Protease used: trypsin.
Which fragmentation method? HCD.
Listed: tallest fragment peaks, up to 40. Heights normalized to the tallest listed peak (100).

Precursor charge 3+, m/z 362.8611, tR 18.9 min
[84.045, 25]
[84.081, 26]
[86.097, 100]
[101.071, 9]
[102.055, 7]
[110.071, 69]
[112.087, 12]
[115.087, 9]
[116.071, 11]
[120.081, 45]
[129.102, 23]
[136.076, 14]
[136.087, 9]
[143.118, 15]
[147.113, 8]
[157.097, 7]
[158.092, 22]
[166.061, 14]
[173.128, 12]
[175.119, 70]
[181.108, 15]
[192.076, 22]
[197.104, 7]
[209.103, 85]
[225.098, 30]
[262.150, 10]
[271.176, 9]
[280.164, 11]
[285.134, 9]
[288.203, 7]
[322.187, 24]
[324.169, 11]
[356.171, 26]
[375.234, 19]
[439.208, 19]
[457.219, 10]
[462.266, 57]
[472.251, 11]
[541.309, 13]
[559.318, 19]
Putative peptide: AHFTAPSSLR 0.99
PTMs: none
Molecular formula: C48H75N15O14
Calculated monoisotopic mass: 1085.5618 Da
Precursor mass error: -0.3 ppm
Bond coverage: 8 of 9
Neutral mass: 1085.561 Da
Identified fragments:
86.10: imm L/I
209.10: b2
175.12: y1
110.07: imm H
462.27: y4
120.08: imm F
356.17: b3
158.09: y1-NH3
559.32: y5
439.21: b4-H2O
375.23: y3
181.11: a2
541.31: y5-H2O
112.09: imm R-NH3
280.16: y5(2+)
457.22: b4
285.13: int HF
271.18: y2-NH3
288.20: y2